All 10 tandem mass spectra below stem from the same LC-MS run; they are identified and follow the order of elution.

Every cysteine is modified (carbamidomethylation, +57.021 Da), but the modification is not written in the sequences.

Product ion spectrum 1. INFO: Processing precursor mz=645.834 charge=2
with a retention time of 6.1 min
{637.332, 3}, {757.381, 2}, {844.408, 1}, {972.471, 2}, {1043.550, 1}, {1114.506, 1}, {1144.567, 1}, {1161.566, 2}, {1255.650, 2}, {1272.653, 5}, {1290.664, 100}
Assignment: ETQRIESQTAK (0.90)
Molecular formula: C52H91N17O21 | Calculated mass: 1289.6575 Da | Cleavages seen: 4 of 10 | Order taken from the database: E1-E6, T9-A10
Peak assignments: b(6) 757.38 | b(7) 844.41 | b(8) 972.47 | b(10) 1144.57 | y(9)-NH3 1043.55 | p-NH3(2+) 637.33 | p 1290.66

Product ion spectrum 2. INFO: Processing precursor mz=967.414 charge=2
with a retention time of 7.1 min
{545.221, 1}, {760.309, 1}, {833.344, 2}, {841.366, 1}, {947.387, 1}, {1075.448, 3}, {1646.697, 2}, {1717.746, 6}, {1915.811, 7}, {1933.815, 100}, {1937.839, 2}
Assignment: SEAGAEGGTVQNGCQDEPK (0.90)
Molecular formula: C75H120N24O34S | Calculated mass: 1932.8119 Da | Cleavages seen: 7 of 18 | Order taken from the database: S1-E2, G4-E6, G7-T9, G13-K19
Peak assignments: y(7) 833.34 | y(8) 947.39 | y(9) 1075.45 | y(16) 1646.70 | y(17) 1717.75 | b(6) 545.22 | b(9) 760.31 | b(10)-H2O 841.37 | p 1933.82

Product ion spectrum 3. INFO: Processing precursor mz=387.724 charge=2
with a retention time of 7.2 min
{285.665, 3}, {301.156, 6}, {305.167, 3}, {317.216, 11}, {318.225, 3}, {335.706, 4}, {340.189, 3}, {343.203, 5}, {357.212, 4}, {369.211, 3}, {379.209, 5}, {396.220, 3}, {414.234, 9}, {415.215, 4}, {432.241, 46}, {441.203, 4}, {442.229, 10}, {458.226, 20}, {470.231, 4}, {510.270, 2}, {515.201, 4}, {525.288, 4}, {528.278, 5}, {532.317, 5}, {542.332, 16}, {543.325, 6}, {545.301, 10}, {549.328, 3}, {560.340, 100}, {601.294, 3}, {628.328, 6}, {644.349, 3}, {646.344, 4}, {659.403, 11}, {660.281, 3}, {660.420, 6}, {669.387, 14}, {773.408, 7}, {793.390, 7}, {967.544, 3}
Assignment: DVKDLGK (0.95)
Molecular formula: C33H59N9O12 | Calculated mass: 773.4283 Da | Cleavages seen: 5 of 6 | Order taken from the database: L5-G6
Peak assignments: y(3) 317.22 | y(4) 432.24 | y(5) 560.34 | y(6) 659.40 | b(3) 343.20 | b(4) 458.23 | b(6) 628.33 | y(4)-H2O 414.23 | y(4)-NH3 415.22 | y(5)-H2O 542.33 | b(4)-NH3 441.20 | p-NH3(2+) 379.21 | internal-KDL 357.21

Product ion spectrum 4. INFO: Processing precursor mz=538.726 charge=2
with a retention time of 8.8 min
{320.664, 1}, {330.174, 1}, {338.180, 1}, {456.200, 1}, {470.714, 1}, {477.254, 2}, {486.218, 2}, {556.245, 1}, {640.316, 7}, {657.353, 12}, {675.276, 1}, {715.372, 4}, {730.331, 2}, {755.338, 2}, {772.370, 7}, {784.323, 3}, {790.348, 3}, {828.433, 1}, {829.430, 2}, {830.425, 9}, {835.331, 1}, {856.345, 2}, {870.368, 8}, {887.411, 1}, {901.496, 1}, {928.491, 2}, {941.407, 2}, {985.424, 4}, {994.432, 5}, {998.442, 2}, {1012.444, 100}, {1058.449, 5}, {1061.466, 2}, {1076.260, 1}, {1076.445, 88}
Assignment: [Acetyl]-M[Oxidation]DDYRYR (0.90)
Molecular formula: C45H65N13O16S | Calculated mass: 1075.4393 Da | Cleavages seen: 4 of 6 | Order taken from the database: Y4-R5, Y6-R7
Peak assignments: y(2) 338.18 | y(4) 657.35 | y(5) 772.37 | y(6) 887.41 | y(3)-NH3 477.25 | y(4)-NH3 640.32 | y(4)-NH3(2+) 320.66 | y(5)-NH3 755.34 | y(6)-NH3 870.37 | b(5)-CH4SO 675.28 | p 1076.45

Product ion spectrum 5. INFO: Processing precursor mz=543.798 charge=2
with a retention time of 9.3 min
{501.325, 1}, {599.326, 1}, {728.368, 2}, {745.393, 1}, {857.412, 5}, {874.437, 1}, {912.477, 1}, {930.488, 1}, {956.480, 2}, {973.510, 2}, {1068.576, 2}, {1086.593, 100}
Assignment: LVEEDRIGR (0.90)
Molecular formula: C45H79N15O16 | Calculated mass: 1085.5829 Da | Cleavages seen: 5 of 8 | Order taken from the database: E4-D5, R6-G8
Peak assignments: y(4) 501.33 | y(6) 745.39 | y(7) 874.44 | y(8) 973.51 | b(8) 912.48 | y(5)-NH3 599.33 | y(6)-NH3 728.37 | y(7)-NH3 857.41 | y(8)-NH3 956.48 | p 1086.59

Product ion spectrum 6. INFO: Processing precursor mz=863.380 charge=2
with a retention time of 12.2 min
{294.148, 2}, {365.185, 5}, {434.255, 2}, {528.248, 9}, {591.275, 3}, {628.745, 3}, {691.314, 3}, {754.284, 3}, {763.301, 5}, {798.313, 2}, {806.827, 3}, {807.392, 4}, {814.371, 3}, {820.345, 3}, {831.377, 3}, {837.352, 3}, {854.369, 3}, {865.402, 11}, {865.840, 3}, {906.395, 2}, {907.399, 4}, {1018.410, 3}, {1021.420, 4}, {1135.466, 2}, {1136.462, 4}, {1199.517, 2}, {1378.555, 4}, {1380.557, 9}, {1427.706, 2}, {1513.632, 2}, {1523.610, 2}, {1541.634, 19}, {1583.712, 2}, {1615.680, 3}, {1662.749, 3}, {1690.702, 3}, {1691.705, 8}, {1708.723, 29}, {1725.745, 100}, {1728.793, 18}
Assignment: LAYNENDNTYYAM[Oxidation]K (0.99)
Molecular formula: C75H108N18O27S | Calculated mass: 1724.7352 Da | Cleavages seen: 10 of 13 | Order taken from the database: N4-E5, N8-T9, M13-K14
Peak assignments: y(2) 294.15 | y(3) 365.19 | y(4) 528.25 | y(5) 691.31 | y(7) 906.40 | y(8) 1021.42 | y(9) 1135.47 | y(11) 1378.56 | y(12) 1541.63 | y(13)(2+) 806.83 | b(5) 591.28 | b(7) 820.35 | y(12)-H2O 1523.61 | y(13)-NH3(2+) 798.31 | b(9)-NH3 1018.41 | p-CH4SO(2+) 831.38 | p-H2O(2+) 854.37 | p 1725.75

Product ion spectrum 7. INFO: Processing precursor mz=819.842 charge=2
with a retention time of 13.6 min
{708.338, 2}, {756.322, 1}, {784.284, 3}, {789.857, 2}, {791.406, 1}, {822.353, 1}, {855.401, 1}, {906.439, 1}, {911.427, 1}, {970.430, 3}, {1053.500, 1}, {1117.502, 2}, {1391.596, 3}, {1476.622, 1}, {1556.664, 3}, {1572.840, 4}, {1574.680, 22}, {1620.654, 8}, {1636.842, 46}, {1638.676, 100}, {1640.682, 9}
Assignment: M[Oxidation]TGSEFDFEEM[Oxidation]KR (0.90)
Molecular formula: C68H103N17O26S2 | Calculated mass: 1637.6702 Da | Cleavages seen: 4 of 12 | Order taken from the database: M1-E5, E9-R13
Peak assignments: y(5) 708.34 | y(6) 855.40 | y(7) 970.43 | y(8) 1117.50 | b(7) 784.28 | y(6)-CH4SO 791.41 | y(7)-CH4SO 906.44 | y(8)-CH4SO 1053.50 | p 1638.68

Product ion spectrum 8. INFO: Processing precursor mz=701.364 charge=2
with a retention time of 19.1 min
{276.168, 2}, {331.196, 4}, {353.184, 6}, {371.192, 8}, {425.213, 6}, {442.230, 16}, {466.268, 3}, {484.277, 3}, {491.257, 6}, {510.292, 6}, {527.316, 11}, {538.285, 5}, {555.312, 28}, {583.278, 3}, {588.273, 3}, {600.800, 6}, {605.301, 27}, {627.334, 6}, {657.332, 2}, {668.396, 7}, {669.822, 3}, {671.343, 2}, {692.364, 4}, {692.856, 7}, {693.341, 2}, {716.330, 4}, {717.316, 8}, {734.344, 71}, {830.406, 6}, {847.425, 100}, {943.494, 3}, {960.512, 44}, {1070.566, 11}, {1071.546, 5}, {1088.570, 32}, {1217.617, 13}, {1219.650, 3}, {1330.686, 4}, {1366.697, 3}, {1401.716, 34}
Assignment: ALEQLLENNTTR (0.99)
Molecular formula: C58H100N18O22 | Calculated mass: 1400.7260 Da | Cleavages seen: 9 of 11 | Order taken from the database: N9-T10, T11-R12
Peak assignments: y(2) 276.17 | y(4) 491.26 | y(5) 605.30 | y(6) 734.34 | y(7) 847.43 | y(8) 960.51 | y(9) 1088.57 | y(10) 1217.62 | y(11) 1330.69 | b(4) 442.23 | b(5) 555.31 | b(6) 668.40 | y(5)-NH3 588.27 | y(6)-H2O 716.33 | y(6)-NH3 717.32 | y(7)-NH3 830.41 | y(8)-NH3 943.49 | y(9)-H2O 1070.57 | y(9)-NH3 1071.55 | y(10)-NH3(2+) 600.80 | y(11)-NH3(2+) 657.33 | b(5)-NH3 538.29 | a(5) 527.32 | p-H2O(2+) 692.36 | p-NH3(2+) 692.86 | internal-LEQ-H2O 353.18 | internal-LEQ 371.19 | internal-LEQL 484.28

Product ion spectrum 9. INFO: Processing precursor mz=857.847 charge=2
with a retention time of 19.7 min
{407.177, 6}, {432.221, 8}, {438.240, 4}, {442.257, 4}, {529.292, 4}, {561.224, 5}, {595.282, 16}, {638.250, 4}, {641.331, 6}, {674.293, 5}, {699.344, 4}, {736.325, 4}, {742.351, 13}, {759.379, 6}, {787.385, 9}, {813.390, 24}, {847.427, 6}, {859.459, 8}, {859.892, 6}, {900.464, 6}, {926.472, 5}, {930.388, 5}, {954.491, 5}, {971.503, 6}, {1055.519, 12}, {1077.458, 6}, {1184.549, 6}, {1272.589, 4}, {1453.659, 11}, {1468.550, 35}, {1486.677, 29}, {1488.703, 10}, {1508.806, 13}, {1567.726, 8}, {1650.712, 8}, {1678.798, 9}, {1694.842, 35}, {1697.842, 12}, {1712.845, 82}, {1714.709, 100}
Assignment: VFCCAFEESM[Oxidation]FGSK (0.90)
Molecular formula: C74H107N17O24S3 | Calculated mass: 1713.6837 Da | Cleavages seen: 5 of 13 | Order taken from the database: V1-F2, C4-A5, E7-M10, F11-K14
Peak assignments: y(4) 438.24 | y(8) 930.39 | y(9) 1077.46 | y(12) 1468.55 | b(3) 407.18 | b(5) 638.25
Apparently also in the isolation window: LITNSEEIAFYNGNK (2+), giving y(4) 432.22 | y(5) 595.28 | y(6) 742.35 | b(7) 787.39 | y(7) 813.39 | y(8) 926.47 | b(9) 971.50 | y(9) 1055.52 | y(13) 1486.68

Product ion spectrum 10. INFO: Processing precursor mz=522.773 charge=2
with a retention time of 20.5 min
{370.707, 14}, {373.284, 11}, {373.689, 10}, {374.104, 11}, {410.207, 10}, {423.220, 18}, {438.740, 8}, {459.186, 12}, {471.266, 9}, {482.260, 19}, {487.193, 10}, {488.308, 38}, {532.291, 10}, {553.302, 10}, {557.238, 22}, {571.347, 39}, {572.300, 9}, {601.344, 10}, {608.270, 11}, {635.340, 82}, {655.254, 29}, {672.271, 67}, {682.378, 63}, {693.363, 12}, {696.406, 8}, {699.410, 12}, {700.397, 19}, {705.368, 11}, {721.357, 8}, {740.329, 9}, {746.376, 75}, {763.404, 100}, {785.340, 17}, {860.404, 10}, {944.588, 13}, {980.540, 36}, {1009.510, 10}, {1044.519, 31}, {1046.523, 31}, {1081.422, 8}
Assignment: [Gln->pyro-Glu]-QGLQM[Oxidation]DILK (0.99)
Molecular formula: C45H77N11O15S | Calculated mass: 1043.5321 Da | Cleavages seen: 6 of 8 | Order taken from the database: Q1-G2, L8-K9
Peak assignments: y(3) 373.28 | y(4) 488.31 | y(5) 635.34 | y(6) 763.40 | y(7)(2+) 438.74 | b(4) 410.21 | b(5) 557.24 | b(6) 672.27 | b(7) 785.34 | y(5)-CH4SO 571.35 | y(6)-NH3 746.38 | y(6)-NH3(2+) 373.69 | b(6)-CH4SO 608.27 | b(7)-CH4SO 721.36

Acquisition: The sample under study is from Mus musculus. Sample details: extract: BONCAT-labelled protein enrichment (DBCO beads). Cleaved with trypsin. Data acquired on timsTOF Pro.